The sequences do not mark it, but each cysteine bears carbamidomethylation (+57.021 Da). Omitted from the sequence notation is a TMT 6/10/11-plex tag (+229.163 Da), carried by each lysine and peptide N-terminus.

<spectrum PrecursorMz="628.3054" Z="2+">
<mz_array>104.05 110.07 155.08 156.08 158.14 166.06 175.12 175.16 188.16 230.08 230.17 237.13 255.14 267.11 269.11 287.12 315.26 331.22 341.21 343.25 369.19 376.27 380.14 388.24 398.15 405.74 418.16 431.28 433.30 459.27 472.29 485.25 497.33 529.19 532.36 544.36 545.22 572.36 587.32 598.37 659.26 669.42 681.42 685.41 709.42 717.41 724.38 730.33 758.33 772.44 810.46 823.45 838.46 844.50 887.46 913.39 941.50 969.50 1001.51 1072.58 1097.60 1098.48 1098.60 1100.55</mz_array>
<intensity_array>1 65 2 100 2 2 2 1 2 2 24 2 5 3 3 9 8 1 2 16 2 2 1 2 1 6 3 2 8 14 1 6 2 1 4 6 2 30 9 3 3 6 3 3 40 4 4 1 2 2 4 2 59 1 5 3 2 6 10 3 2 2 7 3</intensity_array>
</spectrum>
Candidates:
1. GTAIHEMMH - 90%
Modified residues: only the fixed ones | Theoretical neutral mass: 1254.6052 Da | Intensity explained: 72% | Bonds covered: 7 of 8 | From protein: Metalloendopeptidase (NEMVEDRAFT_v1g140744, A7T0S0) | Residues: 107-115 | Cleavage: one end was not made by the enzyme | Residues the ladder does not order: G1-T2
Ion assignments: 156.08 -> y1; 287.12 -> y2; 418.16 -> y3; 388.24 -> b2; 459.27 -> b3; 572.36 -> b4; 709.42 -> b5; 838.46 -> b6; 969.50 -> b7; 485.25 -> b7++; 269.11 -> y2-H2O; 529.19 -> y4-H2O; 431.28 -> a3; 544.36 -> a4; 681.42 -> a5; 810.46 -> a6; 941.50 -> a7; 267.11 -> int. HE; 380.14 -> int. HEM-H2O; 398.15 -> int. HEM; 104.05 -> imm(M); 110.07 -> imm(H); 230.17 -> tag ion

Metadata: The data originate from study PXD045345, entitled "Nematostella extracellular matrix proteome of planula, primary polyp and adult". Species of origin: Nematostella vectensis. The protease here was trypsin. Instrument = Q Exactive.